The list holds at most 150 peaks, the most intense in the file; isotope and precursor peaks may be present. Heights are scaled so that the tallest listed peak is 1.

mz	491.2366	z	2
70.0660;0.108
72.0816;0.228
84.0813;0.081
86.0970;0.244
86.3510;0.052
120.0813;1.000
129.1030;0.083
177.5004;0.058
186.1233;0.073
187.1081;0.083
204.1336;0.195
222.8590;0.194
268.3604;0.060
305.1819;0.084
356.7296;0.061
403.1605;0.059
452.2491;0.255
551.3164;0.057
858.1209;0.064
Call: [Gln->pyro-Glu]-QGDFVFTGK
Probability: 99%
Formula: C46H64N10O14 | Calculated mass: 980.4603 Da | Share of listed intensity explained: 70% | Bond coverage: 4 of 8 | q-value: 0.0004 | Source protein: GOLD domain-containing protein (SMACR_02646, A0A8S9A4K4) | Residues: 79-87 | Species: Sordaria macrospora
Identified fragments:
120.0813  Imm-F
452.2491  y4
72.0816  Imm-V
204.1336  y2
305.1819  y3
187.1081  y2-NH3
129.1030  y1-H2O
84.0813  Imm-K-NH3
186.1233  y2-H2O
551.3164  y5

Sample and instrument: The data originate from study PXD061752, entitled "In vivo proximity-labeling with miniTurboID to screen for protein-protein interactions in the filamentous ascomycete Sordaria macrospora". Organism of origin: Sordaria macrospora. Sample conditions: material: mycelium, biotin affinity-enriched proteins; medium: Biomalt maize medium. Enzymatic digestion was performed using trypsin. Instrument for these spectra: Q Exactive HF. Multiply charged fragments may be listed at their singly charged m/z, since the data were charge-deconvoluted.